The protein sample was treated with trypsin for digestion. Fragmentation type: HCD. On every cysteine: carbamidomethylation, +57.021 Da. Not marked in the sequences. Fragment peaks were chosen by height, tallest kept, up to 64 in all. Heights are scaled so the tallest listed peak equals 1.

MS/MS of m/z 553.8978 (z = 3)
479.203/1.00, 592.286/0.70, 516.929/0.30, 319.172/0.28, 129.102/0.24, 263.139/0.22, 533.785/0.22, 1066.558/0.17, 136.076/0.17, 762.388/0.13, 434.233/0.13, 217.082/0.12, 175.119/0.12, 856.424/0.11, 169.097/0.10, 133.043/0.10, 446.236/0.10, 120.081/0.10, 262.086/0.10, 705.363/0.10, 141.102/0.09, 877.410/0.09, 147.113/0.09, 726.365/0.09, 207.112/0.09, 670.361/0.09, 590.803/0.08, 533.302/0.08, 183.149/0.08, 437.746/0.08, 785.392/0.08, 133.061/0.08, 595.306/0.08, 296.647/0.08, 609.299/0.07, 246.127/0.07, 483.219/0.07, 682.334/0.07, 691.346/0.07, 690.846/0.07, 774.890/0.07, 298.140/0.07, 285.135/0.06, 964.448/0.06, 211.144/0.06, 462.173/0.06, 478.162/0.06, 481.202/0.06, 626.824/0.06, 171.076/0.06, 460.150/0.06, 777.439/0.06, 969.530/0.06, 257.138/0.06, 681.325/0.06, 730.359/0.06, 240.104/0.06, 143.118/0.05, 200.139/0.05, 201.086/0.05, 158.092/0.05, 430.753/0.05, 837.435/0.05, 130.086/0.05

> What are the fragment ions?
ion	m/z
y1 +R	175.119
y3 +SG	319.172
y4 +C	479.203
y4(2+)	240.104
y5 +L	592.286
y5(2+)	296.647
y6 +L	705.363
y7 +G	762.388
y8 +N[Deamidated]	877.410
y9 +S	964.448
b2 +TD	217.082
b4 +TC	478.162
y1-17	158.092
y4-17	462.173
b4-18	460.150
C(cam) immonium	133.043

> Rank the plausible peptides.
TDTCMSSN[Deamidated]GLLCSGR (confidence 99%)